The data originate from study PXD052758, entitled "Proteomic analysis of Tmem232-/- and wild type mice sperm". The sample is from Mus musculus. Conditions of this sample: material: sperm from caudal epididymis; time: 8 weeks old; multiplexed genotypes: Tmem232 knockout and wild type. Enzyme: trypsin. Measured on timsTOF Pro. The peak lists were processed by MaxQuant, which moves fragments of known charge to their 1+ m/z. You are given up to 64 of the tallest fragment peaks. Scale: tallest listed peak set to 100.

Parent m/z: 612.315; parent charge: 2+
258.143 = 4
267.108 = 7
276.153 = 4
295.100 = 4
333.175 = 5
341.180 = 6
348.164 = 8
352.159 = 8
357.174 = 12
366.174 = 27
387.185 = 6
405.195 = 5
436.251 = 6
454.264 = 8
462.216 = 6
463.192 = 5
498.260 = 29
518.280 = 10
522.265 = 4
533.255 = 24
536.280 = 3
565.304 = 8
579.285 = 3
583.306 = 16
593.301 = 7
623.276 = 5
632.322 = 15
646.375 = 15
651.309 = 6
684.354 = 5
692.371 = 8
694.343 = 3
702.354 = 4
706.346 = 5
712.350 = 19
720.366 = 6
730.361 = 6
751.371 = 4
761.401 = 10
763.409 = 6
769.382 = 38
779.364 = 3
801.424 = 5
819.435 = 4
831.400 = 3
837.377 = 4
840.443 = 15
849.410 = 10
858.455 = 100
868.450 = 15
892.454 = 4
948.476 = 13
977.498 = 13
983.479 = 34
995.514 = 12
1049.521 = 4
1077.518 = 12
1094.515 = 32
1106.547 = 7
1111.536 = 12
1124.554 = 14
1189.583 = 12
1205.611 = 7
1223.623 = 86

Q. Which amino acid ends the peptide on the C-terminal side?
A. K (lysine).

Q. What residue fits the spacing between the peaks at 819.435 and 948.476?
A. The separation is 129.041, consistent with glutamate (E) at residue mass 129.043.

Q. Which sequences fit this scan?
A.
1. VEHPDKLEEK, probability 99%

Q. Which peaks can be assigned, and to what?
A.
y2: 276.15
y3: 405.20
y4: 518.28
y5: 646.38
y6: 761.40
y7: 858.46
y8: 995.51
y8 2+: 498.26
y9: 1124.55
b3: 366.17
b6: 706.35
b7: 819.44
b8: 948.48
b9: 1077.52
y2-H2O: 258.14
y3-H2O: 387.19
y7-H2O: 840.44
y8-H2O: 977.50
y9-H2O: 1106.55
b3-H2O: 348.16
b7-H2O: 801.42
a9: 1049.52
precursor: 1223.62
int PDK: 341.18
int PDKL: 454.26
int PDKLE: 583.31
int PDKLEE: 712.35